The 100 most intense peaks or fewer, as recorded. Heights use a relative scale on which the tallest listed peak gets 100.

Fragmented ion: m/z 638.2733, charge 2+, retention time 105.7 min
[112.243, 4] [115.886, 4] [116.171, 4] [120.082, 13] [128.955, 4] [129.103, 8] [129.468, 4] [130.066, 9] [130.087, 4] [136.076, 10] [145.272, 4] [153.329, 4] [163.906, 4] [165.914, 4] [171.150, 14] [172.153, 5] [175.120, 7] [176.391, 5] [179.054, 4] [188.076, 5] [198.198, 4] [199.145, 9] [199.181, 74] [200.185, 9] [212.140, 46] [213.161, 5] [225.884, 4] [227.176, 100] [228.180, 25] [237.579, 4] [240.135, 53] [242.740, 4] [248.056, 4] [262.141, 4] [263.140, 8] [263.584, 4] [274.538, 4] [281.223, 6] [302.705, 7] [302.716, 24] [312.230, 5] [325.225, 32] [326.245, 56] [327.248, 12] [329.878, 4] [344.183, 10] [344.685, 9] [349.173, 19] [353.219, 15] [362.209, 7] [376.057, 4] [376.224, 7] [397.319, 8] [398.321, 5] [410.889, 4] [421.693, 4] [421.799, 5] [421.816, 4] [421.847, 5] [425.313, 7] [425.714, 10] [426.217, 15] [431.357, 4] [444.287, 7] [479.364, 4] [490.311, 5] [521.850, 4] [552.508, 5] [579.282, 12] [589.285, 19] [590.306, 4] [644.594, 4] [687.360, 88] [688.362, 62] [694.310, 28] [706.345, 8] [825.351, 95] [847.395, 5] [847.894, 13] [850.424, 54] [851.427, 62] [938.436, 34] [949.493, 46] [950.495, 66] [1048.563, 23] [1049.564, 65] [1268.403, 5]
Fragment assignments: 262.141: y2 +DK, 349.173: y3 +S, 579.282: y5 +MV, 694.310: y6 +D, 825.351: y7 +M, 938.436: y8 +I, 129.103: y1-H2O, 130.087: y1-NH3, 240.135: b3-H3PO4, 353.219: b4-H3PO4, 589.285: prec-H3PO4^2+
Match: GS[Phospho]LIMDMVSDK
Confidence in the match: 99%
Modifications: phosphorylation on S2 | Molecular formula: C49H87N12O21PS2 | Matched intensity: 20% | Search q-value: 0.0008 | Protein's organism: Homo sapiens | Residues whose order the peaks leave open: G1-L3, M7-V8, D10-K11

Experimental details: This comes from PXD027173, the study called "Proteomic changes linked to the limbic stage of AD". The sample analysed here came from Homo sapiens. Sample conditions: material: brain tissue, perirhinal cortex; clinical group: Alzheimer's disease (Braak stage III-IV); extract: Fe(III)-IMAC phosphopeptide enrichment. Protease used: trypsin. Run on Q Exactive HF, fragmented with HCD.